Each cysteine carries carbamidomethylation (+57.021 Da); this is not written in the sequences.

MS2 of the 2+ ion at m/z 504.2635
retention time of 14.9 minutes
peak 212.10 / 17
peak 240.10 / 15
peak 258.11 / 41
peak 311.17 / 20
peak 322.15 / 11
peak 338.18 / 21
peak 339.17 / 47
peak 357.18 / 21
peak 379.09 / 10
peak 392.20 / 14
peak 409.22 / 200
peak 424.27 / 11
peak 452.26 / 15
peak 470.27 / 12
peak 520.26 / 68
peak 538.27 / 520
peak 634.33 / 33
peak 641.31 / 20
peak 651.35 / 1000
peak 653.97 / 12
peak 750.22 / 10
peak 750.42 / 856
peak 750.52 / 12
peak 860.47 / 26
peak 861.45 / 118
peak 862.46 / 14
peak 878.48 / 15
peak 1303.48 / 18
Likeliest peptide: EQVLEAYR
Reliability: 0.99
Elemental formula: C44H70N12O15
Calculated mass: 1006.5084 Da
Backbone bonds with an ion: 6 of 7
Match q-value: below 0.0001
Observed mass: 1006.512 Da
Order taken from the database: Y7-R8
Peak assignments:
m/z 240.10: b2-H2O
m/z 258.11: b2
m/z 338.18: y2
m/z 339.17: b3-H2O
m/z 357.18: b3
m/z 392.20: y3-NH3
m/z 409.22: y3
m/z 470.27: b4
m/z 520.26: y4-H2O
m/z 538.27: y4
m/z 634.33: y5-NH3
m/z 651.35: y5
m/z 750.42: y6
m/z 860.47: y7-H2O
m/z 861.45: y7-NH3
m/z 878.48: y7

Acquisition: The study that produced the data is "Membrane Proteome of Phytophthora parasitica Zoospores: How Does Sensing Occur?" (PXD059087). The sample was obtained from Phytophthora nicotianae. Recorded for this sample: material: zoospore flagella membrane fraction; time: zoospore stage; medium: V8 liquid medium, then 2% water agar for 7 days, zoospores released in water; extract: membrane-enriched (Mem-PER), SDS-PAGE gel band in-gel tryptic digest. The digestion used trypsin. The mass spectrometer was timsTOF Pro.